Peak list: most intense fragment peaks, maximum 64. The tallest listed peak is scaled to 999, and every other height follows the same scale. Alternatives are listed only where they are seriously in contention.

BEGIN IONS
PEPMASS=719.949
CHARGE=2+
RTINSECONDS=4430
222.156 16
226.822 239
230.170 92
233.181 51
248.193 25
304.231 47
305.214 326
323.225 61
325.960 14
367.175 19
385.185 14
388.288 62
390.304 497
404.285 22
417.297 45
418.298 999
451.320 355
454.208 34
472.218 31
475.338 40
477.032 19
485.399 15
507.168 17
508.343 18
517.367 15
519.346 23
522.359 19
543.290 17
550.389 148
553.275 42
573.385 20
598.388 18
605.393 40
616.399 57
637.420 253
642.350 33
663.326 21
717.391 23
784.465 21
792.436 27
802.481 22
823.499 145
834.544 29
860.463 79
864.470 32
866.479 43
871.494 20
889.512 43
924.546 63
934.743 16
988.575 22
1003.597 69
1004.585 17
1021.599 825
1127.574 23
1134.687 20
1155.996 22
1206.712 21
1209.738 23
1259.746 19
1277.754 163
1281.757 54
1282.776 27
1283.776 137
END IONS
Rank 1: [TMTpro]-IPTWSVK[TMTpro] (prob. 0.99)
Formula: C56[13C]14H113N11[15N]4O16 | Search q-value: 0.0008 | Order not shown by the fragments: none
Assignments:
- tag ion, 305.214
- PTW-H2O internal, 367.175
- PTW internal, 385.185
- a1, 390.304
- b1, 418.298
- y1, 451.320
- PTWS internal, 472.218
- y2, 550.389
- b3-H2O, 598.388
- b3, 616.399
- y3, 637.420
- b4-H2O, 784.465
- b4, 802.481
- y4, 823.499
- b5-H2O, 871.494
- b5, 889.512
- y5, 924.546
- b6, 988.575
- y6-H2O, 1003.597
- y6, 1021.599

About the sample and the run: Digestion of the proteins employed trypsin. Data acquired on Orbitrap Fusion Lumos.